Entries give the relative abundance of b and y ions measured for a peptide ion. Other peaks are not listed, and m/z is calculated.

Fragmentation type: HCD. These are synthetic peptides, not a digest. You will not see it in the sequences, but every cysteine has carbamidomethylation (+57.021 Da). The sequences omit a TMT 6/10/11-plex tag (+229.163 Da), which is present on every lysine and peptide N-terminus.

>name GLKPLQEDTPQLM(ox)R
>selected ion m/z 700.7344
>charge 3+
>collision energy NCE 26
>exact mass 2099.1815
287.192   2.00% [b1]
322.154   1.00% [y2]
330.679   1.00% [y5++]
379.270   23.00% [b3++]
400.276   2.00% [b2]
427.797   1.00% [b4++]
484.339   14.00% [b5++]
548.368   15.00% [b6++]
612.889   14.00% [b7++]
660.350   7.00% [y5]
670.403   100.00% [b8++]
672.335   2.00% [y11++]
720.927   24.00% [b9++]
757.534   4.00% [b3]
761.397   25.00% [y6]
833.482   15.00% [b11++]
850.964   3.00% [y12++]
876.424   3.00% [y7]
890.024   8.00% [b12++]
907.506   1.00% [y13++]
963.542   7.00% [b13++]
1005.467   3.00% [y8]
1343.662   3.00% [y11]
END

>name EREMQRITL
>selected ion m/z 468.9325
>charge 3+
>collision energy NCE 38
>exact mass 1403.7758
132.102   78.26% [y1]
233.150   82.61% [y2]
258.161   69.57% [b2++]
322.682   43.48% [b3++]
359.213   47.83% [b1]
381.221   4.35% [y6++]
388.202   60.87% [b4++]
452.231   100.00% [b5++]
502.335   21.74% [y4]
523.792   21.74% [y8++]
530.282   21.74% [b6++]
630.393   43.48% [y5]
761.434   30.43% [y6]
890.476   17.39% [y7]
903.456   8.70% [b5]
END

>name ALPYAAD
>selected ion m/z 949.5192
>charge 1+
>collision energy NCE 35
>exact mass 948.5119
301.207   40.99% [b1]
414.291   100.00% [b2]
439.182   1.00% [y4]
511.344   4.00% [b3]
536.235   16.00% [y5]
649.319   7.00% [y6]
674.407   18.99% [b4]
745.445   25.00% [b5]
816.482   15.00% [b6]
END

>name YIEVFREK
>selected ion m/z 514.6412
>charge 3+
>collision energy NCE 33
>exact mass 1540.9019
331.213   5.00% [y3++]
376.276   36.01% [y1]
393.234   17.00% [b1]
404.748   6.00% [y4++]
454.282   100.00% [y5++]
506.318   37.01% [b2]
518.803   8.00% [y6++]
519.303   27.00% [b6++]
575.345   22.00% [y7++]
583.824   7.00% [b7++]
635.360   81.01% [b3]
734.429   34.01% [b4]
881.497   6.00% [b5]
END

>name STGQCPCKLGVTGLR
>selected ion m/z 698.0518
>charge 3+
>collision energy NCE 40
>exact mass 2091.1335
175.119   100.00% [y1]
288.203   6.00% [y2]
317.202   39.99% [b1]
345.224   12.00% [y3]
418.250   27.00% [b2]
446.272   14.00% [y4]
475.271   35.01% [b3]
545.341   12.00% [y5]
602.362   37.99% [y6]
603.330   66.99% [b4]
665.397   41.99% [y10++]
689.355   37.99% [b8++]
715.446   33.01% [y7]
745.413   18.99% [y11++]
745.897   31.01% [b9++]
763.361   49.00% [b5]
774.407   39.99% [b10++]
809.442   11.00% [y12++]
823.942   7.00% [b11++]
837.953   7.00% [y13++]
874.465   9.00% [b12++]
888.477   15.00% [y14++]
902.976   15.00% [b13++]
959.518   22.00% [b14++]
1020.444   11.00% [b7]
1329.787   32.01% [y10]
1490.786   6.00% [b9]
END

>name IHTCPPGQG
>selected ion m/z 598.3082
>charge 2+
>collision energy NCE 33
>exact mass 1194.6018
204.098   6.00% [y2]
261.119   2.00% [y3]
343.254   10.00% [b1]
358.172   22.00% [y4]
371.199   34.01% [b4++]
419.726   17.00% [b5++]
455.225   100.00% [y5]
468.252   2.00% [b6++]
480.313   16.00% [b2]
496.763   10.00% [b7++]
560.792   7.00% [b8++]
581.361   15.00% [b3]
615.255   2.00% [y6]
741.392   50.98% [b4]
838.444   2.00% [b5]
992.518   4.00% [b7]
END

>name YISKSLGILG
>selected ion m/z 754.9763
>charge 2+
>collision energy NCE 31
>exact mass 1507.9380
189.123   3.00% [y2]
393.234   14.00% [b1]
506.318   8.00% [b2]
519.323   9.00% [b5++]
575.865   27.00% [b6++]
593.350   2.00% [b3]
604.376   52.00% [b7++]
660.918   100.00% [b8++]
717.460   72.02% [b9++]
916.603   1.00% [y7]
1003.635   4.00% [y8]
1116.719   4.00% [y9]
END

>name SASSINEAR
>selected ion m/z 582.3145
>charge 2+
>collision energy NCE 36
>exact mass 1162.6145
175.119   100.00% [y1]
246.156   97.02% [y2]
317.202   20.00% [b1]
388.239   9.00% [b2]
475.271   18.99% [b3]
562.303   64.01% [b4]
675.387   54.98% [b5]
689.358   11.00% [y6]
776.390   22.00% [y7]
789.430   52.00% [b6]
847.427   31.01% [y8]
918.473   83.98% [b7]
989.510   37.01% [b8]
END

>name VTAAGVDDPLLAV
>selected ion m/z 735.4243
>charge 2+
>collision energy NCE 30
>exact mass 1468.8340
189.123   5.46% [y2]
302.207   3.64% [y3]
329.239   3.64% [b1]
501.323   7.28% [b3]
512.344   1.82% [y5]
572.361   12.73% [b4]
629.382   20.00% [b5]
728.450   12.73% [b6]
843.477   14.55% [b7]
958.504   100.00% [b8]
1055.557   3.64% [b9]
1168.641   30.93% [b10]
END